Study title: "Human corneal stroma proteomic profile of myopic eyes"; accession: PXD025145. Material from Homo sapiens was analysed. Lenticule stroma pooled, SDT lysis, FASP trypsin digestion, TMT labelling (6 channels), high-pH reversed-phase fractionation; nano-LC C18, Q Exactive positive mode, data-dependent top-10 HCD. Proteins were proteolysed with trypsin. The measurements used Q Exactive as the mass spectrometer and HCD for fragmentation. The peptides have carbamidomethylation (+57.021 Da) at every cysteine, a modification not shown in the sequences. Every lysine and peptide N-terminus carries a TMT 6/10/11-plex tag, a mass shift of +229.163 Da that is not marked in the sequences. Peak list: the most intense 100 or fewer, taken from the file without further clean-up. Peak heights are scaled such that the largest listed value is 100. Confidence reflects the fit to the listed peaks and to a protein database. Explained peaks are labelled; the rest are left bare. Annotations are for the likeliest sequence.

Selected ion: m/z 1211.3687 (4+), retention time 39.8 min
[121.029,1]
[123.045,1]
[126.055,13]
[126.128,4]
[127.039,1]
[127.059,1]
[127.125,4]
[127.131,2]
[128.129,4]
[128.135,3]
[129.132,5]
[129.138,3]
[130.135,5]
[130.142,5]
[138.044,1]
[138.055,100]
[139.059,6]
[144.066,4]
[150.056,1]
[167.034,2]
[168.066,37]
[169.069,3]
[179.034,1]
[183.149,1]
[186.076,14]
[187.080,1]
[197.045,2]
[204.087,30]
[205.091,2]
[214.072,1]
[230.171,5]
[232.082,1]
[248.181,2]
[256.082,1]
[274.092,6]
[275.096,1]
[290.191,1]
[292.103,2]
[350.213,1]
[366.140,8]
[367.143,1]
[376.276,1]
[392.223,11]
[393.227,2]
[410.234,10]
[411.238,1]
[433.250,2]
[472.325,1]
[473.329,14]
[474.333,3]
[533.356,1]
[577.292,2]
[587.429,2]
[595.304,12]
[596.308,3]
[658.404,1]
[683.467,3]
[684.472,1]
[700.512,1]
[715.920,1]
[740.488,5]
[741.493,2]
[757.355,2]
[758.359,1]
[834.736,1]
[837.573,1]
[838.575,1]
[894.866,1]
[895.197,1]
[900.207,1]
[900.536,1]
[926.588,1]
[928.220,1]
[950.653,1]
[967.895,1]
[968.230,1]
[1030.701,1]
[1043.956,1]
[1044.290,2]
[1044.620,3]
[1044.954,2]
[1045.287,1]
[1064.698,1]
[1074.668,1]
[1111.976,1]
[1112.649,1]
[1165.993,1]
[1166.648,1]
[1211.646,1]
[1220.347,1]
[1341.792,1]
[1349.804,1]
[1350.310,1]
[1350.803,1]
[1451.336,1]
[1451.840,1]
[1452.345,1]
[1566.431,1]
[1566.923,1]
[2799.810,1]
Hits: unidentified
Precursor neutral mass: 4841.446 Da